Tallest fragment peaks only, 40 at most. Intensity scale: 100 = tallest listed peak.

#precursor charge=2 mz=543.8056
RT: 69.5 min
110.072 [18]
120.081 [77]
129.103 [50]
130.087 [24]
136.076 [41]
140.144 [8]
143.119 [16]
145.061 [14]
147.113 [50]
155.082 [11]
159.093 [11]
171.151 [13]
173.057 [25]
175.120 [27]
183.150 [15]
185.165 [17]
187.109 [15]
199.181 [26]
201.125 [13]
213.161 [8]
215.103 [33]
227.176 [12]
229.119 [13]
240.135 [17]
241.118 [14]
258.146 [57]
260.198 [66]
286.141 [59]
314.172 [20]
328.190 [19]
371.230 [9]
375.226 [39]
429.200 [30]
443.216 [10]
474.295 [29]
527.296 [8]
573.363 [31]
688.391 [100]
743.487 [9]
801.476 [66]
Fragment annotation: 129.103 -> y1-H2O, 130.087 -> y1-NH3, 145.061 -> a2, 147.113 -> y1, 173.057 -> b2, 187.109 -> internal-DV-CO, 199.181 -> internal-LI-CO, 201.125 -> internal-ID-CO, 215.103 -> internal-DV, 227.176 -> internal-LI, 229.119 -> internal-ID, 258.146 -> a3, 260.198 -> y2, 286.141 -> b3, 314.172 -> internal-DVV, 328.190 -> internal-IDV, 375.226 -> y3, 429.200 -> internal-DVVD, 474.295 -> y4, 573.363 -> y5, 688.391 -> y6, 801.476 -> y7
First choice: N[Deamidated]GLIDVVDLK (0.98)
Molecular formula: C48H83N11O17
Calculated monoisotopic mass: 1085.5968 Da
Error: -0.2 ppm
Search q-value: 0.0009
Precursor neutral mass: 1085.597 Da

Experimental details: Digestion of the proteins employed trypsin. The fragmentation method was HCD.